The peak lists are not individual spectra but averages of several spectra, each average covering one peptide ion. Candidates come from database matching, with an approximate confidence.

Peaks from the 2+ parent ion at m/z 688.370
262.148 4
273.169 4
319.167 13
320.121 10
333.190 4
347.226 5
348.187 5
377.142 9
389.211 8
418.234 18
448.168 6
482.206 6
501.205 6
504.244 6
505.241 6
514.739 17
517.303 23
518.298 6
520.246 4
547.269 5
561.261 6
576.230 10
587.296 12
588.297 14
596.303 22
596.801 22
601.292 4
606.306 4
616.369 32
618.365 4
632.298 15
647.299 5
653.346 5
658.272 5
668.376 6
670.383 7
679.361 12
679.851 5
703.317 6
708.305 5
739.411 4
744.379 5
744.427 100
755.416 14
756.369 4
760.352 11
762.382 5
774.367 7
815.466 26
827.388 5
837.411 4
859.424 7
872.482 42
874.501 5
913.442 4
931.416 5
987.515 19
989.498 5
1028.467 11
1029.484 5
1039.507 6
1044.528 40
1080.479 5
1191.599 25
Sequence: AIFGDGAGAVVVGSR - 99%
Modified residues: none
Calculated mass: 1374.7256 Da
Bond coverage: 11 of 14
Residues whose order the peaks leave open: A1-I2, G8-A9, S14-R15
Peaks accounted for: y8 = 744.427, y10 = 872.482, y12 = 1044.528, y6 = 616.369, y9 = 815.466, y13 = 1191.599, y5 = 517.303, y13++ M+1 = 596.801, y13++ = 596.303, y11 = 987.515, y4 = 418.234, b7 = 632.298, y3 = 319.167, prec-H2O++ = 679.361, y13-H2O++ = 587.296, b9 = 760.352, int FGD = 320.121, int FGDG = 377.142, b4 = 389.211, b10 = 859.424, y7-NH3 = 670.383, b6 = 561.261, b5 = 504.244, y5 M+1 = 518.298, prec-NH3++ = 679.851, y2 = 262.148

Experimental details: Sample species: Zea mays. The data were collected using CID fragmentation.